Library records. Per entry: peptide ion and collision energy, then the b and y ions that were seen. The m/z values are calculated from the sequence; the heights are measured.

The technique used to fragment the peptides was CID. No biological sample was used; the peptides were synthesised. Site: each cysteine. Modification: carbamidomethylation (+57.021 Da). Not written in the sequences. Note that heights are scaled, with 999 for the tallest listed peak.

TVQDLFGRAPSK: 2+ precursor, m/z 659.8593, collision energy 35
201.123 ; intensité 61 [b2]
234.145 ; intensité 28 [y2]
308.182 ; intensité 4 [y6^2+]
329.182 ; intensité 76 [b3]
331.198 ; intensité 277 [y3]
402.235 ; intensité 165 [y4]
438.259 ; intensité 144 [y8^2+]
444.209 ; intensité 185 [b4]
459.246 ; intensité 48 [b8^2+]
543.291 ; intensité 34 [b10^2+]
557.293 ; intensité 96 [b5]
558.336 ; intensité 142 [y5]
559.801 ; intensité 999 [y10^2+]
586.807 ; intensité 36 [b11^2+]
609.336 ; intensité 77 [y11^2+]
615.357 ; intensité 627 [y6]
704.361 ; intensité 27 [b6]
761.383 ; intensité 26 [b7]
762.426 ; intensité 722 [y7]
875.510 ; intensité 669 [y8]
917.484 ; intensité 200 [b8]
988.521 ; intensité 412 [b9]
990.537 ; intensité 356 [y9]
1085.574 ; intensité 16 [b10]
1118.595 ; intensité 186 [y10]
1172.606 ; intensité 151 [b11]

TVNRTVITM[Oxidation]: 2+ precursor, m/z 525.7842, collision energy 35
166.053 ; intensité 140 [y1]
201.123 ; intensité 90 [b2]
236.137 ; intensité 1 [b4^2+]
267.101 ; intensité 627 [y2]
286.661 ; intensité 1 [b5^2+]
315.166 ; intensité 8 [b3]
336.195 ; intensité 3 [b6^2+]
368.705 ; intensité 6 [y6^2+]
380.185 ; intensité 326 [y3]
425.726 ; intensité 40 [y7^2+]
443.261 ; intensité 41 [b8^2+]
471.267 ; intensité 67 [b4]
475.260 ; intensité 23 [y8^2+]
479.253 ; intensité 46 [y4]
572.315 ; intensité 47 [b5]
580.301 ; intensité 48 [y5]
671.383 ; intensité 422 [b6]
736.402 ; intensité 24 [y6]
784.468 ; intensité 999 [b7]
850.445 ; intensité 347 [y7]
885.515 ; intensité 308 [b8]
949.514 ; intensité 1 [y8]

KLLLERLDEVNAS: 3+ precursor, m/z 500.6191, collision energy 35
177.087 ; intensité 17 [y2]
178.139 ; intensité 1 [b3^2+]
242.186 ; intensité 6 [b2]
291.130 ; intensité 9 [y3]
299.202 ; intensité 1 [b5^2+]
355.270 ; intensité 7 [b3]
377.253 ; intensité 6 [b6^2+]
390.198 ; intensité 3 [y4]
433.795 ; intensité 24 [b7^2+]
452.230 ; intensité 1 [y8^2+]
468.354 ; intensité 8 [b4]
491.308 ; intensité 75 [b8^2+]
519.241 ; intensité 1 [y5]
555.830 ; intensité 57 [b9^2+]
573.293 ; intensité 2 [y10^2+]
597.397 ; intensité 4 [b5]
605.364 ; intensité 83 [b10^2+]
629.836 ; intensité 18 [y11^2+]
662.385 ; intensité 408 [b11^2+]
686.378 ; intensité 7 [y12^2+]
697.904 ; intensité 999 [b12^2+]
747.352 ; intensité 4 [y7]
753.498 ; intensité 1 [b6]
903.453 ; intensité 2 [y8]
981.609 ; intensité 1 [b8]